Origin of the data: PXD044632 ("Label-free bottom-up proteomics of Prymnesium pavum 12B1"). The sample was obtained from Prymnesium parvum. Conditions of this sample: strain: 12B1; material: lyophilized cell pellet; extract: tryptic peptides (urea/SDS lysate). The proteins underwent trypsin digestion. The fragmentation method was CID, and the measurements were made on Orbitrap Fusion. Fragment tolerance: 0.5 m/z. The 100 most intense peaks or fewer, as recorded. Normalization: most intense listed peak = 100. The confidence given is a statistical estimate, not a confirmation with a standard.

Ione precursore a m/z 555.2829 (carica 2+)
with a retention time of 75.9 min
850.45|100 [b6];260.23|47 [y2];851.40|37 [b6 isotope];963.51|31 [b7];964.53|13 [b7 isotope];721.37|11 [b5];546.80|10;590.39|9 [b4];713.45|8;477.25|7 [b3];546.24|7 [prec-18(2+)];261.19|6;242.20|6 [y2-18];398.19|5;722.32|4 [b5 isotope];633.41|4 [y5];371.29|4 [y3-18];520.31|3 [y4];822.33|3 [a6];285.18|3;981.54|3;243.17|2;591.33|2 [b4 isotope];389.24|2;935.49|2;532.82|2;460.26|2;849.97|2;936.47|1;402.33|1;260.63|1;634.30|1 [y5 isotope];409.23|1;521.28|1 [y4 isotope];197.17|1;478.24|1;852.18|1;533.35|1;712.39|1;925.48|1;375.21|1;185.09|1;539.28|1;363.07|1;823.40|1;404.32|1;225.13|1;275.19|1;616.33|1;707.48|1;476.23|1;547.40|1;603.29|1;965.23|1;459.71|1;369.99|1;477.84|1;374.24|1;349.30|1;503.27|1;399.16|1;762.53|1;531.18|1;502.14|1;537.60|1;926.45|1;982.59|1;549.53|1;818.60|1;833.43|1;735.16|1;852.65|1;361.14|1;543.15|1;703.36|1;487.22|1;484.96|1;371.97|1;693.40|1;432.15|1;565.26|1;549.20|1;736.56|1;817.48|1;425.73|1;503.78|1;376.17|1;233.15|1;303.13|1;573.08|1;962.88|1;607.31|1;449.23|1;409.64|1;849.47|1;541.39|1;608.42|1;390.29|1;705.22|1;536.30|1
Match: [Formyl]-RYEIMEIK, probability 85%; anything else, probability 15%
Modifications: formylation on the N-terminus | Share of listed intensity explained: 75% | Backbone bonds with an ion: 5 of 7 | Order not fixed by the main ion series: R1-E3